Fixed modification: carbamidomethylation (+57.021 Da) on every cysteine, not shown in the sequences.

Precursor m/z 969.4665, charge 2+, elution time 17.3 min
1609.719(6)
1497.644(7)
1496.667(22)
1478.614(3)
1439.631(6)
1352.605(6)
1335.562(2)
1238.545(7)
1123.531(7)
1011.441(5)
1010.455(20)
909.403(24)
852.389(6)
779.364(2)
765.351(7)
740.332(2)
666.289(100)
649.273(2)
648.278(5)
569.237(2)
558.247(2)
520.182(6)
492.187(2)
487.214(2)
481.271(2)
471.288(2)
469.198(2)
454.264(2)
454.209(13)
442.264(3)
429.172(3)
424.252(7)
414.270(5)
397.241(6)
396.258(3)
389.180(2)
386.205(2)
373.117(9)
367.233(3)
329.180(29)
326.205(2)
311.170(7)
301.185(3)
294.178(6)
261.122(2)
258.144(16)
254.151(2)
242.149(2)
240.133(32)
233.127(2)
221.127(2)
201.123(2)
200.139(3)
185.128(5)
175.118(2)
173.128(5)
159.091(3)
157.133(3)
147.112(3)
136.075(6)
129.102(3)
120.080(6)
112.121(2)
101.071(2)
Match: GSLALGSNDLTGSVPDCFK
Confidence in the match: high, 99%
Could also be: none in contention
Molecular formula: C82H132N22O30S
Theoretical neutral mass: 1936.9200 Da
Mass error: -0.8 ppm
Intensity explained: 80%
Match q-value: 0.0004
Source protein: Leucine-rich repeat-containing protein (DDB_G0272052, Q55AC2)
Location: 372-390
Organism: Dictyostelium discoideum
Residues the ladder does not order: G1-L3, N8-D9
Explained peaks:
mz,ion
120.08,immonium F
129.10,y1-H2O
147.11,y1
157.13,int LA-CO
173.13,int SL-CO
185.13,int LA
201.12,int SL
240.13,b3-H2O
242.15,int ALG
258.14,b3
294.18,y2
301.19,a4
311.17,b4-H2O
329.18,b4
373.12,int PDC
414.27,a5
424.25,b5-H2O
442.26,b5
454.21,y3
481.27,b6-H2O
520.18,int PDCF
569.24,y4
648.28,y5-H2O
666.29,y5
765.35,y6
852.39,y7
909.40,y8
1010.46,y9
1123.53,y10
1352.61,y12
1439.63,y13
1496.67,y14

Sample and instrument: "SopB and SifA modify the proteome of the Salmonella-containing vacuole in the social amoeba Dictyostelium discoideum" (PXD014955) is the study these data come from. Organisms in this study: Dictyostelium discoideum and Salmonella enterica subsp. enterica serovar Typhimurium str. 14028S. Experimental condition: fraction: gel slice 3. The protein sample was treated with trypsin for digestion. MS/MS on Q Exactive, fragmentation by HCD.